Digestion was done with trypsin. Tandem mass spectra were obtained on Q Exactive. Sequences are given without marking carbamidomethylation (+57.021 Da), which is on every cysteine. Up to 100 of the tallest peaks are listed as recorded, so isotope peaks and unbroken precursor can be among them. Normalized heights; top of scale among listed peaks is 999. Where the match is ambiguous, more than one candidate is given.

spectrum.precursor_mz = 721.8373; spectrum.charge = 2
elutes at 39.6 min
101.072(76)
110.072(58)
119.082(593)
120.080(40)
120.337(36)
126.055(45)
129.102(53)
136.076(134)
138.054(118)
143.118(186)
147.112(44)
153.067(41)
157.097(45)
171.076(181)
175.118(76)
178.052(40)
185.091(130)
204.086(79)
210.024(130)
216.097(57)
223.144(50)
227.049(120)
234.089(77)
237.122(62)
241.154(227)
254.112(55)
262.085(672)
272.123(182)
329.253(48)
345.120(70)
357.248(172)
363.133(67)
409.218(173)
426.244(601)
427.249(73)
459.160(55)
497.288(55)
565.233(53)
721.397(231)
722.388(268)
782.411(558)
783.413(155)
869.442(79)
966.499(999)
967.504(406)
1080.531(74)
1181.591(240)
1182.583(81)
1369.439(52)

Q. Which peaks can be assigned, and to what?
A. int. PS-28 157.097 | y1 175.118 | int. PS 185.091 | int. TN 216.097 | a2 234.089 | int. SPS-18 254.112 | b2 262.085 | int. SPS 272.123 | b3-18 345.120 | b3 363.133 | y4-17 409.218 | y4 426.244 | y4 13C 427.249 | b4-18 459.160 | y5 497.288 | y8 782.411 | y8 13C 783.413 | y9 869.442 | y10 966.499 | y10 13C 967.504 | y11 1080.531 | y12 1181.591

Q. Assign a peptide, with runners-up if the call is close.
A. TCTNPSPSTAPPGR, probability 99%

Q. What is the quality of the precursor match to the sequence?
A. We calculate m/z 721.8383, so the error is -1.3 ppm.

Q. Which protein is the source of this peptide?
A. Properdin isoform X1 (cfp, A0AC58G7C1), residues 212 to 225 (not unique: other genes encoding it, 1).

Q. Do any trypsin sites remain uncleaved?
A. Zero.

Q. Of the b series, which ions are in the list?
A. b2 and b3.